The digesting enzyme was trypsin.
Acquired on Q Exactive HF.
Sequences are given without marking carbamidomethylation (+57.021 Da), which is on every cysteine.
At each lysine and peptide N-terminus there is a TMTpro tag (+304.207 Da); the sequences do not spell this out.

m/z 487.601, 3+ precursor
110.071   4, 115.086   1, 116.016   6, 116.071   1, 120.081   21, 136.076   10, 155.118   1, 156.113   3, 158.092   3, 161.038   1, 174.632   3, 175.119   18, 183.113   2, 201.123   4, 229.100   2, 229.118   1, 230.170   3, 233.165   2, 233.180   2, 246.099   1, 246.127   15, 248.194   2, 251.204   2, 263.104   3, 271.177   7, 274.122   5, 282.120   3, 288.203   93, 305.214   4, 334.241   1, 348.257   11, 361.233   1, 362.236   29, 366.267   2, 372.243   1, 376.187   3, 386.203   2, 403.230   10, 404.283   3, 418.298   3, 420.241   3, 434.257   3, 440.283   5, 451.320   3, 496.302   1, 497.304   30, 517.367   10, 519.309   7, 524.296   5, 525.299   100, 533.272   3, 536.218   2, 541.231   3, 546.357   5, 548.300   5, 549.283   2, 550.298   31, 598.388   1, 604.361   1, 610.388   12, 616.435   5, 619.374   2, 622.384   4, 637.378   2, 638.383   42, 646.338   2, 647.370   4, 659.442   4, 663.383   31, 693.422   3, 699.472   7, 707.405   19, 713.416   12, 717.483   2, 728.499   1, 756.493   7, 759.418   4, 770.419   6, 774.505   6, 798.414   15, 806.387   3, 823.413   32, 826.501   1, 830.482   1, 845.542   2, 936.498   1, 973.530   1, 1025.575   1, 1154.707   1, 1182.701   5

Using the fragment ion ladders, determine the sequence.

The neutral mass of the precursor (m/z 487.601, 3+) is 1459.781 Da.

y ladder from the C-terminus, baseline water + proton = 19.018:
y1 175.119: +156.101 = R
y2 288.203: +113.084 = L/I
y3 403.230: +115.027 = D
y4 550.298: +147.068 = F
y5 663.383: +113.085 = L/I
y6 823.413: +160.030 = C(+57.02)
y7 936.498: +113.085 = L/I
From the last y ion to the whole peptide (MH+): 524.29 = a gap, perhaps G + Y, after taking off the terminal +304.21

b series, read from the N-terminus, starting from a proton (1.007):
b1 362.236: +361.229 = G with the terminal +304.21
b2 525.299: +163.063 = Y
b3 638.383: +113.084 = L/I
b4 798.414: +160.031 = C(+57.02)

Result: GYICIFDIR, 1459.782 Da (calculated). The mass differences alone cannot distinguish L from I.

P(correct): 0.99
Ion assignments:
525.299	b_2
288.203	y_2
638.383	b_3
823.413	y_6
550.298	y_4
663.383	y_5
497.304	a_2
362.236	b_1
120.081	imm F
175.119	y_1
246.127	int(IC-CO)
798.414	b_4
610.388	a_3
403.230	y_3
136.076	imm Y
271.177	y_2-NH3
770.419	a_4
274.122	int(IC)
305.214	intact tag
201.123	int(DI-CO)
158.092	y_1-NH3
263.104	int(FD)
806.387	y_6-NH3
533.272	y_4-NH3
376.187	int(IFD)
536.218	int(CIFD)
386.203	y_3-NH3
229.118	int(DI)
936.498	y_7
334.241	a_1